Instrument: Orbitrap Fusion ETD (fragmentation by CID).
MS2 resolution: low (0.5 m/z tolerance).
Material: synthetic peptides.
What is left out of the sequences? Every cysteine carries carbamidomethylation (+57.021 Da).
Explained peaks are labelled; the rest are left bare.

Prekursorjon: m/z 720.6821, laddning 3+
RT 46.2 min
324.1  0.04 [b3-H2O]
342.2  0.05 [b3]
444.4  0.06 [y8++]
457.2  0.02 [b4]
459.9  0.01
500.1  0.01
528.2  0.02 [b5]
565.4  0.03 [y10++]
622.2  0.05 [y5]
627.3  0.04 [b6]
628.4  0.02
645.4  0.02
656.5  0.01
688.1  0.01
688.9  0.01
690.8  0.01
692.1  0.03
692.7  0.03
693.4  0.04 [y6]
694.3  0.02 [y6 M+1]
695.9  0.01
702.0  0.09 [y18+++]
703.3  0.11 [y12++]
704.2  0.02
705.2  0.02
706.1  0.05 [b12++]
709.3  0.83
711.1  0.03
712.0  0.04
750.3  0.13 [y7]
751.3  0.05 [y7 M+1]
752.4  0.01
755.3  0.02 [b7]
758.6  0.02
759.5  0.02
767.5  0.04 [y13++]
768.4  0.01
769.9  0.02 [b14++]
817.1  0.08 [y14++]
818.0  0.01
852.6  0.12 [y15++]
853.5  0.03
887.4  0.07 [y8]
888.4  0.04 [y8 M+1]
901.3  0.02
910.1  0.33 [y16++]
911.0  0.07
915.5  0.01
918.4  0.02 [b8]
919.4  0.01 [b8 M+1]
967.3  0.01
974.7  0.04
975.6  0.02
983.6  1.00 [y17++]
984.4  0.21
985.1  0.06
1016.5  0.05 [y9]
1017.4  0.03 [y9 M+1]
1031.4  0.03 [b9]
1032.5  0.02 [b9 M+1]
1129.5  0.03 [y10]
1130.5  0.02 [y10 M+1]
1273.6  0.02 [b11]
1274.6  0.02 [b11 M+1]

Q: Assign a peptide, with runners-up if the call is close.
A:
1. GHFDAVQYLLEHGASCLSR - 0.99

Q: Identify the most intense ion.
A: That's y17++ at m/z 983.6, in other words the last 17 residues (FDAVQYLLEHGASCLSR), charge 2+.

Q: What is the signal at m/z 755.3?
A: Assignment for m/z 755.3: b7, i.e. the first 7 residues (GHFDAVQ), charge 1+.